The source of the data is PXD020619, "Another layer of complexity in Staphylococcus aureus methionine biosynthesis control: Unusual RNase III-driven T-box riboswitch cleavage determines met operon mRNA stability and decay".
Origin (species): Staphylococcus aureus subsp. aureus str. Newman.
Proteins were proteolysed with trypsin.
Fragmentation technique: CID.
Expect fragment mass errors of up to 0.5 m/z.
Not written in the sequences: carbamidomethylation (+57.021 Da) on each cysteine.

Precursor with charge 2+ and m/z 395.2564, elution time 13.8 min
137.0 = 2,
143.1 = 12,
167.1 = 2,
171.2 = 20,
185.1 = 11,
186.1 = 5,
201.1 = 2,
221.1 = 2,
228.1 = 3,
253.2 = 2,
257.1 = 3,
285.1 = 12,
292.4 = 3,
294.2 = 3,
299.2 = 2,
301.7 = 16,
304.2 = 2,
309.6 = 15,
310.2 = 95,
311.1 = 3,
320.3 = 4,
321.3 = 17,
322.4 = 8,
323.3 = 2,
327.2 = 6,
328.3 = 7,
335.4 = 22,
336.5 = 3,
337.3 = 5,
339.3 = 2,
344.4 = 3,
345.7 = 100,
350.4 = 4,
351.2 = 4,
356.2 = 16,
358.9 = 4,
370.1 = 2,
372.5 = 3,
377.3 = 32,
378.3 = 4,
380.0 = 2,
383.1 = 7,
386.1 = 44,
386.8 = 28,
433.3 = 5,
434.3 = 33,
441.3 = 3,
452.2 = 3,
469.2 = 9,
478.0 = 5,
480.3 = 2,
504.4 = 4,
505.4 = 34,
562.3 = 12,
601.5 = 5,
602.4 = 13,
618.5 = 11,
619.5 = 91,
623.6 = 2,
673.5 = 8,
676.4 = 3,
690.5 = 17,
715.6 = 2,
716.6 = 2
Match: VANAIK(+8.01)R(+10.01)
Match probability: 99%
Also possible: none in contention
Modifications: a heavy SILAC label on K6 and a heavy SILAC label on R7
Monoisotopic mass: 788.4987 Da
Mass error: -0.6 ppm
Matched intensity: 69%
Backbone bonds with an ion: 6 of 6
Residues the ladder does not order: none
Annotation: 185.1 (y1), 321.3 (y2), 434.3 (y3), 505.4 (y4), 619.5 (y5), 310.2 (y5(2+)), 690.5 (y6), 345.7 (y6(2+)), 171.2 (b2), 285.1 (b3), 356.2 (b4), 469.2 (b5), 167.1 (y1-H2O), 601.5 (y5-H2O), 602.4 (y5-NH3), 673.5 (y6-NH3), 452.2 (b5-NH3), 143.1 (a2), 257.1 (a3), 328.3 (a4), 441.3 (a5), 386.1 (p-H2O(2+))